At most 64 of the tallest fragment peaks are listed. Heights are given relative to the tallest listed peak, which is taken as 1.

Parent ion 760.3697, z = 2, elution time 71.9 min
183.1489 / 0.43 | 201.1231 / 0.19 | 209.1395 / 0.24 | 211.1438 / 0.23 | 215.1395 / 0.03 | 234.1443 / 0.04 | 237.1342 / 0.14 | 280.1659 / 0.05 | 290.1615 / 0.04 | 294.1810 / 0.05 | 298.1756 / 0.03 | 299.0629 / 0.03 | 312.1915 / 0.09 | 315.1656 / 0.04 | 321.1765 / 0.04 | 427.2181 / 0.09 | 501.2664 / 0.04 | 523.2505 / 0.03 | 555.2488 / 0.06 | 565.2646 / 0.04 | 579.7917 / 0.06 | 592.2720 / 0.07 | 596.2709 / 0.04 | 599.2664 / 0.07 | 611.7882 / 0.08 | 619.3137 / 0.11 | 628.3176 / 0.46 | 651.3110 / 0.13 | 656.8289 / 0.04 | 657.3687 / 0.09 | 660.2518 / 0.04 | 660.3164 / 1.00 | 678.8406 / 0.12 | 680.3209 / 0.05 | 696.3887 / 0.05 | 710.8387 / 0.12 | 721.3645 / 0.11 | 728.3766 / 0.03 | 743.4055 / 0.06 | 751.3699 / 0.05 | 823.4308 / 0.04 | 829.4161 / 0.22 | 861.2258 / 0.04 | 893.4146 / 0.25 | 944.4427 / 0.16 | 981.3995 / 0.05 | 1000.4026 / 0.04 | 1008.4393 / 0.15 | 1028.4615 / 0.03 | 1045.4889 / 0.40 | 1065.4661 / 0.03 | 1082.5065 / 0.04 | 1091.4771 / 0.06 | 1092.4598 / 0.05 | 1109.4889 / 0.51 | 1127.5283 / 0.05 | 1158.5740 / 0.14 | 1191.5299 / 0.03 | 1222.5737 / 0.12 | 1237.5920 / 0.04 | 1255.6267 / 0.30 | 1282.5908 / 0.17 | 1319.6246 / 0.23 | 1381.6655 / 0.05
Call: VTPLTDGDRPM[Oxidation]SSK
How sure: good
Competing matches: none close
Modified residues: oxidation on M11
Elemental formula: C62H106N18O24S
Calculated mass: 1518.7348 Da
Explained intensity: 80%
Bond coverage: 10 of 13
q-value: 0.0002
Source protein: Porin domain-containing protein (CT0893, Q8KE01)
Precursor neutral mass: 1518.725 Da
Annotation:
183.1489,internal PL-28
201.1231,b2
211.1438,internal PL
215.1395,internal LT
234.1443,y2
280.1659,b3-18
294.1810,internal TPL-18
298.1756,b3
312.1915,internal TPL
321.1765,y3
427.2181,internal PLTD
501.2664,y5-64
523.2505,y10-64(2+)
555.2488,y10(2+)
565.2646,y5
579.7917,y11-64(2+)
599.2664,internal PLTDGD
611.7882,y11(2+)
628.3176,y12-64(2+)
651.3110,y12-18(2+)
657.3687,y6-64
660.3164,y12(2+)
678.8406,y13-64(2+)
710.8387,y13(2+)
721.3645,y6
728.3766,prec-64(2+)
751.3699,prec-18(2+)
829.4161,y8-64
893.4146,y8
944.4427,y9-64
1008.4393,y9
1045.4889,y10-64
1091.4771,y10-18
1092.4598,y10-17
1109.4889,y10
1158.5740,y11-64
1222.5737,y11
1255.6267,y12-64
1319.6246,y12

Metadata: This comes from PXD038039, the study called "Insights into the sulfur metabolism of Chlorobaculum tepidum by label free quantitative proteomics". Taxon: Chlorobaculum tepidum TLS. Sample details: material: whole cell lysate; time: 20 hours post incubation. The protease here was trypsin. Fragmentation by HCD.